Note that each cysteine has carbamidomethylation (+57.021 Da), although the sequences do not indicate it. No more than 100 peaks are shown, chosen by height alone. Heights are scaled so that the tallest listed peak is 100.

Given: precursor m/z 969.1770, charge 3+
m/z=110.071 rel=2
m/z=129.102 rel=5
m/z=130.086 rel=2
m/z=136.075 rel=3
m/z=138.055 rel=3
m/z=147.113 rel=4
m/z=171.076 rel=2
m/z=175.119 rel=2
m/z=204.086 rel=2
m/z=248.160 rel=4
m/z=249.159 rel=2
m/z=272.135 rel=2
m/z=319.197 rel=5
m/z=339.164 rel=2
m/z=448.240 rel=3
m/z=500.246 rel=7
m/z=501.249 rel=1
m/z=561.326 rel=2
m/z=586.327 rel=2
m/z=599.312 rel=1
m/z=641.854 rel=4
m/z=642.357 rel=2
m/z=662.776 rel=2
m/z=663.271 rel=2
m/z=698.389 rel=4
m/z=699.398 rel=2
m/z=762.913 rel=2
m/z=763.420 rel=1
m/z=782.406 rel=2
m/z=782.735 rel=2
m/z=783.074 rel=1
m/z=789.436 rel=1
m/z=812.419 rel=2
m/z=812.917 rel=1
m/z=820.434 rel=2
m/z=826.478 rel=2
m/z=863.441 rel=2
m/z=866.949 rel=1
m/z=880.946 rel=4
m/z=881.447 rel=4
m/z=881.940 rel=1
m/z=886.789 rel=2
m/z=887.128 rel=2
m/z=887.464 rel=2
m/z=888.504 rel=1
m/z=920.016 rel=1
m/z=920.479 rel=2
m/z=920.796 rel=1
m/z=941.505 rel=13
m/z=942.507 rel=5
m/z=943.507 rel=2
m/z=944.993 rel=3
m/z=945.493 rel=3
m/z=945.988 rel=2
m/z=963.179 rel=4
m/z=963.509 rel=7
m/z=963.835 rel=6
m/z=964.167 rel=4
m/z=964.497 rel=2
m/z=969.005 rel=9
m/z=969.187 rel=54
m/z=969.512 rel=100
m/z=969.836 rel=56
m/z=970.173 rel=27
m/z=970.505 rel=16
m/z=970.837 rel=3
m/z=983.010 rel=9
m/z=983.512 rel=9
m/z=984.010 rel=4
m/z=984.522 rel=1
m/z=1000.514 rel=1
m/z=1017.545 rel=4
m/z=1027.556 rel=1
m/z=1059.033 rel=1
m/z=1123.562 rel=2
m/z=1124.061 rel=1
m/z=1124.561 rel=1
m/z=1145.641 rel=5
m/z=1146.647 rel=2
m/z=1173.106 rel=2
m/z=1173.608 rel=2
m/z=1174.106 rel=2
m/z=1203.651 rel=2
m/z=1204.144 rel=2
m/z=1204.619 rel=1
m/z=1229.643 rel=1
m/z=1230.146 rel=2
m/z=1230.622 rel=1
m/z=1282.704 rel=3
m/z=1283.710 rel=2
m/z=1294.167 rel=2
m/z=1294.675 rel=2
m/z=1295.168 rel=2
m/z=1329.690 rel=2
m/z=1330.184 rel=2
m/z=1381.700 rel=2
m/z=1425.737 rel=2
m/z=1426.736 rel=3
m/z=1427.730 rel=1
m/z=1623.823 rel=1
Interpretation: RDIDVVKDPVEDELHKEVEVIEATK
Match confidence: near certain
Mods: none
Elemental formula: C126H209N33O45
Theoretical neutral mass: 2904.5080 Da
Share of listed intensity explained: 37%
Bond coverage: 19 of 24
Source protein: Tektin-2 (TEKT2, Q9UIF3)
Species: Homo sapiens
Neutral mass: 2904.509 Da
Order not fixed by the main ion series: R1-D2, I3-D4, P9-E11, E13-L14
Peak assignments: 147.113 = y1 | 248.160 = y2 | 319.197 = y3 | 448.240 = y4 | 561.326 = y5 | 789.436 = y7 | 888.504 = y8 | 1017.545 = y9 | 1145.641 = y10 | 1282.704 = y11 | 641.854 = y11++ | 762.913 = y13++ | 820.434 = y14++ | 983.010 = y17++ | 1203.651 = y21++ | 272.135 = b2 | 500.246 = b4 | 599.312 = b5 | 698.389 = b6 | 826.478 = b7 | 941.505 = b8 | 1381.700 = b12 | 1623.823 = b14 | 812.419 = b14++ | 880.946 = b15++ | 944.993 = b16++ | 1059.033 = b18++ | 1123.562 = b19++ | 1173.106 = b20++ | 1229.643 = b21++ | 1294.167 = b22++ | 1329.690 = b23++ | 129.102 = y1-H2O | 130.086 = y1-NH3 | 1000.514 = y9-NH3 | 963.179 = parent-H2O+++ | 110.071 = H immonium | 501.249 = b4 isotope | 642.357 = y11++ isotope | 699.398 = b6 isotope | 763.420 = y13++ isotope | 812.917 = b14++ isotope | 881.447 = b15++ isotope | 942.507 = b8 isotope | 943.507 = b8 2nd isotope | 945.493 = b16++ isotope | 945.988 = b16++ 2nd isotope | 963.509 = parent-H2O+++ isotope | 963.835 = parent-H2O+++ 2nd isotope | 964.167 = parent-H2O+++ 3rd isotope | 983.512 = y17++ isotope | 984.010 = y17++ 2nd isotope | 1124.061 = b19++ isotope | 1124.561 = b19++ 2nd isotope | 1146.647 = y10 isotope | 1173.608 = b20++ isotope | 1174.106 = b20++ 2nd isotope | 1204.144 = y21++ isotope | 1230.146 = b21++ isotope | 1283.710 = y11 isotope | 1294.675 = b22++ isotope | 1295.168 = b22++ 2nd isotope | 1330.184 = b23++ isotope

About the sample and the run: Sampled organism(s): Homo sapiens. Recorded for this sample: material: ejaculated spermatozoa. Proteins were digested with trypsin. Fragmentation | HCD.